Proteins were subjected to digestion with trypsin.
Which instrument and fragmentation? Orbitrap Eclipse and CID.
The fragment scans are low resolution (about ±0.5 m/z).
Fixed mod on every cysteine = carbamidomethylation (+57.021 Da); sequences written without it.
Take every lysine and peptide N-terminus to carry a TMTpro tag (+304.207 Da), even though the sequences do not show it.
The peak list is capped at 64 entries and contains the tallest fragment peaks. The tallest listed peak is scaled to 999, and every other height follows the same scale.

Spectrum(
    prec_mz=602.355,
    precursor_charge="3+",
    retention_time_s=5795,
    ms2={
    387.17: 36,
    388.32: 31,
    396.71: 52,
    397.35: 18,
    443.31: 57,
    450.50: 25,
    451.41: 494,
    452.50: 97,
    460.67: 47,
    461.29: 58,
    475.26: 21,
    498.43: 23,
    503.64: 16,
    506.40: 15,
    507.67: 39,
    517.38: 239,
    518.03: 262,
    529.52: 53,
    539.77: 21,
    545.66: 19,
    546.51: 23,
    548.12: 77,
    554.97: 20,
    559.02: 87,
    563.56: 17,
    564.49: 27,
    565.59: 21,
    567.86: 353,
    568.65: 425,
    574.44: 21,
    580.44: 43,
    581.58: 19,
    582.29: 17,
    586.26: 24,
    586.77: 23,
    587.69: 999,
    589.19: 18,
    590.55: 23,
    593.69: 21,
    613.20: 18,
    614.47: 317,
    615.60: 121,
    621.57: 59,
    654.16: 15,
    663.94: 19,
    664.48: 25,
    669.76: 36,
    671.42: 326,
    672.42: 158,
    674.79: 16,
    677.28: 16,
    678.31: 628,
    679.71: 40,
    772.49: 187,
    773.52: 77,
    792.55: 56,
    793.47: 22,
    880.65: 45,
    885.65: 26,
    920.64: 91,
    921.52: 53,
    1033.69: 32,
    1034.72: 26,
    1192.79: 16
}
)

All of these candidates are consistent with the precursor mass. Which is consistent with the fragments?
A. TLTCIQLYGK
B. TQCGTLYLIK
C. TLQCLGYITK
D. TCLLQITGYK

It is D, TCLLQITGYK.

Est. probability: 99%
Fragment matches:
* 451.41 = y1
* 614.47 = y2
* 671.42 = y3
* 772.49 = y4
* 885.65 = y5
* 443.31 = y5++
* 792.55 = b4
* 920.64 = b5
* 1033.69 = b6
* 517.38 = b6++
* 567.86 = b7++
* 678.31 = b9++
* 559.02 = b7-H2O++
* 587.69 = b8-H2O++
* 452.50 = y1 M+1
* 615.60 = y2 M+1
* 672.42 = y3 M+1
* 773.52 = y4 M+1
* 793.47 = b4 M+1
* 921.52 = b5 M+1
* 1034.72 = b6 M+1